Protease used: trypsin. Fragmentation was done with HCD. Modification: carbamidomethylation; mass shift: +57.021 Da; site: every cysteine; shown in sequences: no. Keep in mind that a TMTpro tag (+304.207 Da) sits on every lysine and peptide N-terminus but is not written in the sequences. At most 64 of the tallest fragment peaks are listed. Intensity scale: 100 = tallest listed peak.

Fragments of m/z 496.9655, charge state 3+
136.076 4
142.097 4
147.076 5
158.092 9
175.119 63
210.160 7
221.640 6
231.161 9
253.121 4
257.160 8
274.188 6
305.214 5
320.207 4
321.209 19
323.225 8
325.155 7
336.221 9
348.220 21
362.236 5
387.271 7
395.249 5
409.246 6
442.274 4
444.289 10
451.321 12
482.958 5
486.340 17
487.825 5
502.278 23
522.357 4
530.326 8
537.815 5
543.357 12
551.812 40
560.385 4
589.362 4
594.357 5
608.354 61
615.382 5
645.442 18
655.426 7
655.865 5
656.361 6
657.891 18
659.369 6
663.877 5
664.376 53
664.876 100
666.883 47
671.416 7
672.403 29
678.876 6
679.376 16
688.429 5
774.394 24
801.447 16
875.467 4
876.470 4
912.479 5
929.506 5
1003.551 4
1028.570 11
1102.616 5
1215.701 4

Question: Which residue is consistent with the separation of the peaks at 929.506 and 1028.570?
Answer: That is a gap of 99.064, so it matches valine (V) (residue mass 99.068).

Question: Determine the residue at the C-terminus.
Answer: It is arginine (R).

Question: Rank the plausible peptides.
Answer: RVQEGEVLVR (99%)

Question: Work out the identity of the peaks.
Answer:
  158.09 y1-NH3
  175.12 y1
  231.16 b1 2+
  257.16 y2-NH3
  274.19 y2
  305.21 whole tag
  387.27 y3
  409.25 b4 2+
  486.34 y4
  502.28 b6 2+
  543.36 b2-NH3
  551.81 b7 2+
  560.39 b2
  608.35 b8 2+
  615.38 y5
  657.89 b9 2+
  671.42 b3-NH3
  672.40 y6
  801.45 y7
  912.48 y8-NH3
  929.51 y8
  1003.55 b6
  1028.57 y9
  1102.62 b7
  1215.70 b8